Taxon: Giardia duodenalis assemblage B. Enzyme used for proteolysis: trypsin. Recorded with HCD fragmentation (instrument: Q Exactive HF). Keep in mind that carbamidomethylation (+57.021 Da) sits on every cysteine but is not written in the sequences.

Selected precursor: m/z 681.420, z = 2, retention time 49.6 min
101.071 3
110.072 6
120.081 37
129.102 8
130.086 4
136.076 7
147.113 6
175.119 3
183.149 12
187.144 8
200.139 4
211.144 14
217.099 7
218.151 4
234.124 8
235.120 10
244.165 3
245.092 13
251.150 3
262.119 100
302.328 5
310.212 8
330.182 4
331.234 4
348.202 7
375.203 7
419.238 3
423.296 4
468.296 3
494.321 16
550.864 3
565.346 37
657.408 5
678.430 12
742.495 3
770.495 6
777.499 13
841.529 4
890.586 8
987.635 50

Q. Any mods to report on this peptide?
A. No reportable modification.

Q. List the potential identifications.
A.
#1 FNLPLVLPHIAK 99%

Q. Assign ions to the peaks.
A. {"147.113": "y1", "218.151": "y2", "331.234": "y3", "468.296": "y4", "565.346": "y5", "678.430": "y6", "777.499": "y7", "890.586": "y8", "987.635": "y9", "494.321": "y9++", "550.864": "y10++", "262.119": "b2", "375.203": "b3", "129.102": "y1-H2O", "130.086": "y1-NH3", "200.139": "y2-H2O", "245.092": "b2-NH3", "234.124": "a2", "183.149": "int LP-CO", "211.144": "int LP", "235.120": "int PH", "251.150": "int HI", "310.212": "int PLV", "348.202": "int LPH", "419.238": "int PHIA", "423.296": "int LPLV", "657.408": "int PLVLPH", "110.072": "H immonium", "120.081": "F immonium"}

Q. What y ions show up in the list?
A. y1, y2, y3, y4, y5, y6, y7, y8, y9 and y10.

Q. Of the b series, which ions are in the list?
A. b2 and b3.

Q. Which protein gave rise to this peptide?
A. LSU ribosomal protein L1P/L10a (QR46_3619, A0A132NQU4), residues 53 to 64.

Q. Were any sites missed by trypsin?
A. The peptide contains none.